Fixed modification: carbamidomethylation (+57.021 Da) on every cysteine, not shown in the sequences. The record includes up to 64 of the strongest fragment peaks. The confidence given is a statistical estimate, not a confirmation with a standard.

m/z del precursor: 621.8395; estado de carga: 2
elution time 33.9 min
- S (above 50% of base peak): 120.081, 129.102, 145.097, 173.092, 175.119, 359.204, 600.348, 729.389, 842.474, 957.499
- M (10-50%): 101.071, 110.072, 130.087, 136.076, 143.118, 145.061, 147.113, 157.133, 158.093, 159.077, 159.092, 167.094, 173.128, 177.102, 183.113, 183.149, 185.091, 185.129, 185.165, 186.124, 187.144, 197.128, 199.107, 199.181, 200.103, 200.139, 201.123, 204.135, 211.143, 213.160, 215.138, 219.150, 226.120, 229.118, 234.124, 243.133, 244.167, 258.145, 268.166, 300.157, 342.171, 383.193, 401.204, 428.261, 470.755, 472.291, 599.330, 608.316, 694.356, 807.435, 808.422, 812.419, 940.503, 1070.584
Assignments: 957.499 [y8], 173.092 [b2], 359.204 [y3], 145.097 [a2], 729.389 [y6], 842.474 [y7], 175.119 [y1], 600.348 [y5], 1070.584 [y9], 215.138 [int(LE-CO)], 229.118 [int(LD)], 201.123 [int(LD-CO)], 101.071 [immonium Q], 401.204 [b4], 472.291 [y4], 183.149 [int(IP-CO)], 383.193 [b4-H2O], 157.133 [int(AL-CO)], 243.133 [int(LE)], 211.143 [int(IP)], 185.091 [int(PS)], 185.129 [int(AL)], 268.166 [b3-H2O], 300.157 [int(ALD)], 158.093 [y1-NH3]
Shortlist:
1. TALDLEQIPSR 0.99
PTMs: none; Explained intensity: 52%; Protein match: Leucine-rich PPR motif-containing protein, mitochondrial (LRPPRC, F6YN63); Position in protein: 1114-1124; Observed mass: 1241.664 Da; Order taken from the database: T1-A2, P9-S10

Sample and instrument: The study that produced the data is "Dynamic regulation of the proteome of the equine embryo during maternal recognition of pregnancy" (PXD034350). In terms of species, the sample is from Equus caballus. Conditions of this sample: material: embryo (conceptus). enzyme=trypsin. Note that the data were acquired on Q Exactive HF with HCD fragmentation.